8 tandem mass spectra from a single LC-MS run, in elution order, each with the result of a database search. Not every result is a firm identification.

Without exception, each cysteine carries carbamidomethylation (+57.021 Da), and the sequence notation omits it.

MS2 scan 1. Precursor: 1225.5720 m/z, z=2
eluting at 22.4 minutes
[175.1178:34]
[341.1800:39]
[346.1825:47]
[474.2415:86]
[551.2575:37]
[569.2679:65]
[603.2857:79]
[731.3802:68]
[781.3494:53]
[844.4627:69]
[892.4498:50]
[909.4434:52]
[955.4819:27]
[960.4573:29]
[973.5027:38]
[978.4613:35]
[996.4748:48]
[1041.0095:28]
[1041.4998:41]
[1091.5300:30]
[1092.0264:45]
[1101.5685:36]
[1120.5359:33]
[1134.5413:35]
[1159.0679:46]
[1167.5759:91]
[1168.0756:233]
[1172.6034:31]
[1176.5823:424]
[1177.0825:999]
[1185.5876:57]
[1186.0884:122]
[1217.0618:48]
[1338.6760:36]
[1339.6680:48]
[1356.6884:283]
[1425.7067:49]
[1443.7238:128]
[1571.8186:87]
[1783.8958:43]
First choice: LGTGGGGS(ph)PDKSPSAQELKEQGNR
Match confidence: 98%
Modifications: phosphorylation on S8
Backbone bonds with an ion: 13 of 23
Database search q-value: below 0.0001
Observed mass: 2449.129 Da
Order not fixed by the main ion series: L1-S8, P9-D10, P13-S14, G22-N23
Annotated peaks:
- y1+, 175.1178
- internal PDK, 341.1800
- y3+, 346.1825
- y4+, 474.2415
- b8-H3PO4+, 569.2679
- y5+, 603.2857
- y6+, 731.3802
- b10-H3PO4+, 781.3494
- y7+, 844.4627
- y16++, 892.4498
- b11-H3PO4+, 909.4434
- y8+, 973.5027
- b12-H3PO4+, 996.4748
- y21-H3PO4++, 1041.0095
- y22-H3PO4++, 1091.5300
- y22-H3PO4++ isotope, 1092.0264
- y9+, 1101.5685
- y10+, 1172.6034
- precursor-H3PO4++, 1176.5823
- precursor-H3PO4++ isotope, 1177.0825
- precursor-NH3++, 1217.0618
- y12-H2O+, 1338.6760
- y12-NH3+, 1339.6680
- y12+, 1356.6884
- y13-H2O+, 1425.7067
- y13+, 1443.7238
- y14+, 1571.8186
- y16+, 1783.8958

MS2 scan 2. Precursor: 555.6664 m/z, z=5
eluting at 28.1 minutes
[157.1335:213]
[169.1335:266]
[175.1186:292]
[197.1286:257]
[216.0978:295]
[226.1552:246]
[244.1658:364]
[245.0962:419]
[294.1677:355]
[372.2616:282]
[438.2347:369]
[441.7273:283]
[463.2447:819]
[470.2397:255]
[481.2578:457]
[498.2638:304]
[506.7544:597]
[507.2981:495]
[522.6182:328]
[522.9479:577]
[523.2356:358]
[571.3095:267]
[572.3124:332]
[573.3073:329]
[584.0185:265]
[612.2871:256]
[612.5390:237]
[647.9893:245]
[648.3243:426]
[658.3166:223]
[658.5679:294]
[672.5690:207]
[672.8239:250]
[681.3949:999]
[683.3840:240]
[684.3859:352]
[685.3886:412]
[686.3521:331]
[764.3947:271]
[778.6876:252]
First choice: SGAILHSS(ph)PESTSHQLHPM(ox)PPDKPK
Match confidence: 65%
Close rivals: SGAILHS(ph)SPESTSHQLHPM(ox)PPDKPK, probability 15%
Observed mass: 2773.296 Da
Annotated peaks (first sequence):
- b3+, 216.0978
- y2-H2O+, 226.1552
- y2+, 244.1658
- y3+, 372.2616
- internal PPDK, 438.2347
- y8++, 463.2447
- y17+++, 647.9893
- y17+++ isotope, 648.3243
- y6+, 681.3949
- y13++, 764.3947

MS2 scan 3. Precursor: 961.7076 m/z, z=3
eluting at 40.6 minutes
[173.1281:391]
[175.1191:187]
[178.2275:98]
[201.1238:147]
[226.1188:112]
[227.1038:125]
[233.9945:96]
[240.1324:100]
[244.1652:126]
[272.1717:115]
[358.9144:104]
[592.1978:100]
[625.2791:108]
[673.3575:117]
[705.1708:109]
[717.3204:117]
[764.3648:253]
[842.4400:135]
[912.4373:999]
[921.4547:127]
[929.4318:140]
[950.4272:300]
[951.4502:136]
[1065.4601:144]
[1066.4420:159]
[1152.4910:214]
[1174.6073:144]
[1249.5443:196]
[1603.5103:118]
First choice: SLEPES(ph)QQSSAENS(ph)PSDGESSQTWR
Match confidence: 20%
Close rivals: SLEPESQQS(ph)SAENS(ph)PSDGESSQTWR, probability 20%; SLEPESQQSS(ph)AENS(ph)PSDGESSQTWR, probability 20%; SLEPES(ph)QQS(ph)SAENSPSDGESSQTWR, probability 10%
Observed mass: 2882.101 Da
Annotated peaks (first sequence):
- a2+, 173.1281
- y1+, 175.1191
- b2+, 201.1238
- y11++, 625.2791
- y6+, 764.3648
- y8+, 950.4272
- y9+, 1065.4601
- y10+, 1152.4910
- y11+, 1249.5443

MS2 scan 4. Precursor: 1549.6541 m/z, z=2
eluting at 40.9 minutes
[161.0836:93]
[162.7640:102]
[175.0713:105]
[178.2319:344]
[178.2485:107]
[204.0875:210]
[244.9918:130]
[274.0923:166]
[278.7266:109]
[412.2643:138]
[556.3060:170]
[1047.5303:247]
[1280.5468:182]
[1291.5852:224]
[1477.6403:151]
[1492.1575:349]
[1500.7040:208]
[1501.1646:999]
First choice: KVVDYSQFQES(ph)DDADEDYGRDSGPPAK
Match confidence: 25%
Close rivals: KVVDYS(ph)QFQESDDADEDYGRDSGPPAK, probability 20%; KVVDY(ph)SQFQESDDADEDYGRDSGPPAK, probability 10%
Observed mass: 3097.294 Da
Annotated peaks (first sequence):
- y6+, 556.3060
- y10+, 1047.5303
- y12+, 1291.5852
- y14+, 1477.6403

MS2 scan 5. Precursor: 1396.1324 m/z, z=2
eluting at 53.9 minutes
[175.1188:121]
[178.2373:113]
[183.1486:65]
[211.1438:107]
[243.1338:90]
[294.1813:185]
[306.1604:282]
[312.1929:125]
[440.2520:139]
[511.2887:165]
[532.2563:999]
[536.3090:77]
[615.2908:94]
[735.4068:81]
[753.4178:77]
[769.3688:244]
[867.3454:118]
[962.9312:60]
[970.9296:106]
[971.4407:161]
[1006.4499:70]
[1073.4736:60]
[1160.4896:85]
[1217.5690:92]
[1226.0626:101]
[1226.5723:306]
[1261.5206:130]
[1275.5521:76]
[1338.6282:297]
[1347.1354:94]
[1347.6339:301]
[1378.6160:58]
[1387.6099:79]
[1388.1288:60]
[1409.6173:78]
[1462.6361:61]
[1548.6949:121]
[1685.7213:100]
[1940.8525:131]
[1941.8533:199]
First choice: ELPLTQAPSAHSSITSGSCPGT(ph)PEMR
Match confidence: 90%
Modifications: phosphorylation on T22
Backbone bonds with an ion: 6 of 25
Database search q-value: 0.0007
Observed mass: 2790.250 Da
Order not fixed by the main ion series: E1-L2, P3-A7, P8-C19, P20-T22, P23-E24
Annotated peaks:
- y1+, 175.1188
- internal LP-CO, 183.1486
- internal LP, 211.1438
- b2+, 243.1338
- y2+, 306.1604
- a3+, 312.1929
- internal PLTQ, 440.2520
- internal PLTQA, 511.2887
- y4+, 532.2563
- b5-H2O+, 536.3090
- y5-H3PO4+, 615.2908
- b7-H2O+, 735.4068
- b7+, 753.4178
- y7-H3PO4+, 769.3688
- y7+, 867.3454
- y19-H3PO4++, 970.9296
- y20-H3PO4++, 1006.4499
- y11-H3PO4+, 1160.4896
- precursor-H3PO4++, 1347.1354
- precursor-NH3++, 1387.6099
- y15-H3PO4+, 1548.6949
- y19-H3PO4+, 1940.8525
- y19-H3PO4+ isotope, 1941.8533

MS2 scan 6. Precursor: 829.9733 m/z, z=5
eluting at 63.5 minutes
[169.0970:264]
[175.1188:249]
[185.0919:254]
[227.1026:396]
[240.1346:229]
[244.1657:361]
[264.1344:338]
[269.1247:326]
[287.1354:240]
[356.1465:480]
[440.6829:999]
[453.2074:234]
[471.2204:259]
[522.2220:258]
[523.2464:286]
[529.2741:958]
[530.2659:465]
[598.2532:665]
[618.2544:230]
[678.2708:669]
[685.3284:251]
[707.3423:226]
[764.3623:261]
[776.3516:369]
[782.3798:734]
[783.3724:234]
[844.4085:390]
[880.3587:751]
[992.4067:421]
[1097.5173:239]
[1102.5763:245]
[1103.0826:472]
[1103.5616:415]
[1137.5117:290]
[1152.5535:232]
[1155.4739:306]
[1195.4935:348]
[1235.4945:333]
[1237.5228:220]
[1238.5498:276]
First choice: ASQPSPPAQEAGYSTLAQSYTPDHPSELPEEPSS(ph)PQER
Match confidence: 50%
Close rivals: ASQPSPPAQEAGYSTLAQSYTPDHPSELPEEPS(ph)SPQER, probability 10%
Observed mass: 4144.830 Da
Annotated peaks (first sequence):
- internal PA, 169.0970
- y1+, 175.1188
- internal PS, 185.0919
- internal PE, 227.1026
- b3-H2O+, 269.1247
- b3+, 287.1354
- internal PEE, 356.1465
- y7++, 440.6829
- b5-H2O+, 453.2074
- b5+, 471.2204
- y4+, 529.2741
- y10++, 618.2544
- y6-H3PO4+, 685.3284
- y7-H3PO4+, 782.3798
- y7+, 880.3587
- y10+, 1235.4945

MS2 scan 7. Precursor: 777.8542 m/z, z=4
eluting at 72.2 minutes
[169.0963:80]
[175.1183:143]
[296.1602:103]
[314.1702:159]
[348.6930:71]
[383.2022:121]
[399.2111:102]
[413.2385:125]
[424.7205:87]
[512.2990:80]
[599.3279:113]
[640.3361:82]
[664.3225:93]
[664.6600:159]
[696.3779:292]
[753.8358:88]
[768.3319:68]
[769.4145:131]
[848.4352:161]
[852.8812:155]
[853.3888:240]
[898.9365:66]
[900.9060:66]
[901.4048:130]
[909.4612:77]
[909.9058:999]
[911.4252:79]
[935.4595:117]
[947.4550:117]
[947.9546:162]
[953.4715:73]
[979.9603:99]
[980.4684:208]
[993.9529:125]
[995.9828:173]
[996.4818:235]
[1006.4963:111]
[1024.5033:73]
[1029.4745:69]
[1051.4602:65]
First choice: AT(ph)VVVEATEPEPSGSIGNPAASTS(ph)PSLSHR
Match confidence: 40%
Close rivals: ATVVVEATEPEPSGS(ph)IGNPAASTS(ph)PSLSHR, probability 15%; ATVVVEATEPEPS(ph)GSIGNPAASTS(ph)PSLSHR, probability 15%; ATVVVEAT(ph)EPEPSGSIGNPAASTS(ph)PSLSHR, probability 10%
Observed mass: 3107.388 Da
Annotated peaks (first sequence):
- y1+, 175.1183
- y6++, 348.6930
- y7-H3PO4++, 383.2022
- y3+, 399.2111
- y4+, 512.2990
- y5+, 599.3279
- y6+, 696.3779
- y9-H3PO4+, 953.4715
- y10-H3PO4+, 1024.5033
- y9+, 1051.4602

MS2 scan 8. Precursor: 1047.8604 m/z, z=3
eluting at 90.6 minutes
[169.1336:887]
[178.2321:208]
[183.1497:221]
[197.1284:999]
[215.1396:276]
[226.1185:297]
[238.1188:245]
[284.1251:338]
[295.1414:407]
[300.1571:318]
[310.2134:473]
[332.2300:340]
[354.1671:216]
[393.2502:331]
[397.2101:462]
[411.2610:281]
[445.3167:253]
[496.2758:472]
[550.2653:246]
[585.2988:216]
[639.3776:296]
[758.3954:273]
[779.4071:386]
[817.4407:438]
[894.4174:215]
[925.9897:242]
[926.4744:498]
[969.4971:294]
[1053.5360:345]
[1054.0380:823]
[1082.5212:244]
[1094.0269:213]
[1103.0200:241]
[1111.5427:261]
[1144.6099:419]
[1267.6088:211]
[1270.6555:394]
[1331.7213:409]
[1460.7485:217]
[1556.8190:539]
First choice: ADLPVITIDPASPQS(ph)PESVDLVNEELKGK
Match confidence: 80%
Close rivals: ADLPVITIDPAS(ph)PQSPESVDLVNEELKGK, probability 10%
Observed mass: 3140.559 Da
Annotated peaks (first sequence):
- internal DPA, 284.1251
- b3+, 300.1571
- internal LPV, 310.2134
- y3+, 332.2300
- b4+, 397.2101
- internal PVIT, 411.2610
- y4+, 445.3167
- b5+, 496.2758
- y7+, 817.4407
- y17-H3PO4++, 925.9897
- y18-H3PO4++, 969.4971
- y20-H3PO4++, 1053.5360
- y20-H3PO4++ isotope, 1054.0380
- y20-NH3++, 1094.0269
- y10+, 1144.6099
- y14+, 1556.8190

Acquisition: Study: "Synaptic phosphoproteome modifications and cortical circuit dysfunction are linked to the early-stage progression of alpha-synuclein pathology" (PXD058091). The specimen is from Mus musculus. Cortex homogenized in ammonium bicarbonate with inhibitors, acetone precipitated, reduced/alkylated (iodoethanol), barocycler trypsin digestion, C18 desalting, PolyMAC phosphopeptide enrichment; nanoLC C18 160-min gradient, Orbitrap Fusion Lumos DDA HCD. The sample: strain: C57; material: sensorimotor cortex homogenate; treatment: monomeric alpha-synuclein (control); time: 3 months post-injection; extract: phosphopeptide enrichment (PolyMAC). enzyme=trypsin. Fragmentation was carried out by HCD, with Orbitrap Fusion Lumos as the instrument.